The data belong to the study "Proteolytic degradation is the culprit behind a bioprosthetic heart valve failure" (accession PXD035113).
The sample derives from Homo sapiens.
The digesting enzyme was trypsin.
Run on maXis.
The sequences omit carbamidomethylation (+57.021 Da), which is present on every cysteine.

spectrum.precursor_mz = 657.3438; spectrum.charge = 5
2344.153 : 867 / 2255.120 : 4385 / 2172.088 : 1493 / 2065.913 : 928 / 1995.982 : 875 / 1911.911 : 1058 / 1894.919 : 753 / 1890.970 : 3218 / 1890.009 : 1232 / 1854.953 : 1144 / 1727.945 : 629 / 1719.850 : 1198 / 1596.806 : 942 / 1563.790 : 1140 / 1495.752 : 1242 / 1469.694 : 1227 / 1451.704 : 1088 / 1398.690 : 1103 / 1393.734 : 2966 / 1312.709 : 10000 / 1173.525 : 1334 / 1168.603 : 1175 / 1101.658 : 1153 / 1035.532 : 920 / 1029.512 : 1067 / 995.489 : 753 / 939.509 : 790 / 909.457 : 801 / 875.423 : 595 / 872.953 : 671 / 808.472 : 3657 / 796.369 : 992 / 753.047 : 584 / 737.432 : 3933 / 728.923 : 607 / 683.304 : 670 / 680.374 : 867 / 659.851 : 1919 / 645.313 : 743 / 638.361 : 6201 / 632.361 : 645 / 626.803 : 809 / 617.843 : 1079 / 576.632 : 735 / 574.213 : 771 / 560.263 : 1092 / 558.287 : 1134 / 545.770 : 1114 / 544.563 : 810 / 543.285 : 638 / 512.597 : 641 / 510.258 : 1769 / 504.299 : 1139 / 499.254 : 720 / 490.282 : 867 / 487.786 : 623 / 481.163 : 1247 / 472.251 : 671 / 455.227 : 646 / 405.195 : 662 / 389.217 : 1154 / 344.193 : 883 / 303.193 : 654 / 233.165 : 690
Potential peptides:
1. FLQEQGHRAEATTLHVAPQGTAMAVSTFRK, probability 90%
Elemental formula: C143H228N44O43S; Calculated monoisotopic mass: 3281.6728 Da; Share of listed intensity explained: 37%; Bonds covered: 10 of 29; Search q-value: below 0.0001; Protein's organism: Homo sapiens; Measured neutral mass: 3281.683 Da; Residues the ladder does not order: F1-Q3, E4-T13, L14-H15, V16-A17, P18-Q19, T21-A22, S26-K30
Fragment ions: y5 638.36, b21-H2O 2255.12, y6 737.43, y7 808.47, y13 1393.73, b20 2172.09, b13 1469.69, b15 1719.85, y11 1168.60, b3 389.22, b13-H2O 1451.70, y20-NH3++ 1035.53, b22 2344.15, y8 939.51, a2 233.17, internal-PQGTA 455.23